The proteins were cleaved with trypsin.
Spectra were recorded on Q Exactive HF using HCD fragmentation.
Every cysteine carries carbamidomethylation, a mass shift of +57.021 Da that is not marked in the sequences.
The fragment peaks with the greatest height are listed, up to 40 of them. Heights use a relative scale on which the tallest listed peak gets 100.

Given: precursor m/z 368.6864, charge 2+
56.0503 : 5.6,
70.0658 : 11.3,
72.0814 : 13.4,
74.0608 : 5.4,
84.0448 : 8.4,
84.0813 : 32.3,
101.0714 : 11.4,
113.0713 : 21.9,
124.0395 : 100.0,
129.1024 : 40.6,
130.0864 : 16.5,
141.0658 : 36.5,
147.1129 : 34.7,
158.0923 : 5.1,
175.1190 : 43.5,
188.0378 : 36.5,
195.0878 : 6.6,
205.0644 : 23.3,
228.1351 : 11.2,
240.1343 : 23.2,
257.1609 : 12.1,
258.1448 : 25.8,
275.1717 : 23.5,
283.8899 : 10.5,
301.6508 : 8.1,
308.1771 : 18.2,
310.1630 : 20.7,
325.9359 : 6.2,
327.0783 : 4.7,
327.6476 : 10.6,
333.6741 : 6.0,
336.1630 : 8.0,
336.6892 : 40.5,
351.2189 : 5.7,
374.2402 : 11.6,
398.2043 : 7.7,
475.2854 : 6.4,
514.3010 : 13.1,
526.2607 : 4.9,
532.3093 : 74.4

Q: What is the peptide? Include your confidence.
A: GM[Oxidation]GTVQK
Estimated probability: 0.99

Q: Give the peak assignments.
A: y1 at 147.1129, y2 at 275.1717, y3 at 374.2402, y4 at 475.2854, y5 at 532.3093, b2 at 205.0644, y1-H2O at 129.1024, y1-NH3 at 130.0864, y2-H2O at 257.1609, y2-NH3 at 258.1448, y5-H2O at 514.3010, b2-CH4SO at 141.0658, b5-CH4SO at 398.2043, b6-CH4SO at 526.2607, precursor-CH4SO 2+ at 336.6892, Imm-V at 72.0814, Imm-T at 74.0608, Imm-Q-NH3 at 84.0448, Imm-K-NH3 at 84.0813, Imm-Q at 101.0714

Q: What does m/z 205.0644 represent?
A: m/z 205.0644 represents b2, namely the first 2 residues (GM), charge 1+.

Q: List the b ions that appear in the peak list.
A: b2.

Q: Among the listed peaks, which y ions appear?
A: y1, y2, y3, y4 and y5.

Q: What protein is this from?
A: Large ribosomal subunit protein eL21 (RPL21, P46778), residues 44 to 50.